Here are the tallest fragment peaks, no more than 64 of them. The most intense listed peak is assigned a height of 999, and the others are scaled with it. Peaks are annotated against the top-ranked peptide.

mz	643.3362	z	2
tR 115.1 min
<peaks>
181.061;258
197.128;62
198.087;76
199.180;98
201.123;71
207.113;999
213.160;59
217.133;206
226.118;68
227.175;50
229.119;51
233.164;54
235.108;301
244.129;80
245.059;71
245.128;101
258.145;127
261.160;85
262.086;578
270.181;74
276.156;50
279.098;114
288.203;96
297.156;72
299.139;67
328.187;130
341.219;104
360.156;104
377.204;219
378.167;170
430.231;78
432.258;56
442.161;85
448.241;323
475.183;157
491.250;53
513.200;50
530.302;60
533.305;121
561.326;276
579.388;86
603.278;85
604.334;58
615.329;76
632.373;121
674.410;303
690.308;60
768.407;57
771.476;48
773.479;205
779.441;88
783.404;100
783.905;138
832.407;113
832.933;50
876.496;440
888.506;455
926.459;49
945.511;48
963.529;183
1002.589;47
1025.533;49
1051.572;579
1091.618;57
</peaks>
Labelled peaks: 276.16 is y2, 377.20 is y3, 448.24 is y4, 561.33 is y5, 674.41 is y6, 773.48 is y7, 888.51 is y8, 1051.57 is y9, 235.11 is b2, 513.20 is b4, 258.15 is y2-18, 430.23 is y4-18, 207.11 is a2, 199.18 is LI-28 internal, 213.16 is VL internal, 227.18 is LI internal, 279.10 is YD internal, 328.19 is DVL internal, 378.17 is YDV internal, 442.16 is YYD internal, 491.25 is YDVL internal
Interpretation: AYYDVLIATEK
Conf.: 0.99
Molecular formula: C60H92N12O19; Bond coverage: 8 of 10; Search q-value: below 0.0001; Source protein: Outer membrane efflux protein, putative (CT0758, Q8KED1); Protein's organism: Chlorobaculum tepidum; Precursor neutral mass: 1284.658 Da
Probably mixed in: NM(ox)VPFDDKSPFVTSGIR, charge 3, m/z 642.65; its peaks: 262.09 is b2, 288.20 is y2, 432.26 is y4, 533.31 is y5, 632.37 is y6, 779.44 is y7, 876.50 is y8, 963.53 is y9, 1091.62 is y10

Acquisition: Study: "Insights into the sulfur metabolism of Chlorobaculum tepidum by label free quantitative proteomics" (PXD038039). The material is from Chlorobaculum tepidum TLS. Sample details: material: whole cell lysate; time: 20 hours post incubation. The proteins had been digested by trypsin. Acquired with HCD fragmentation.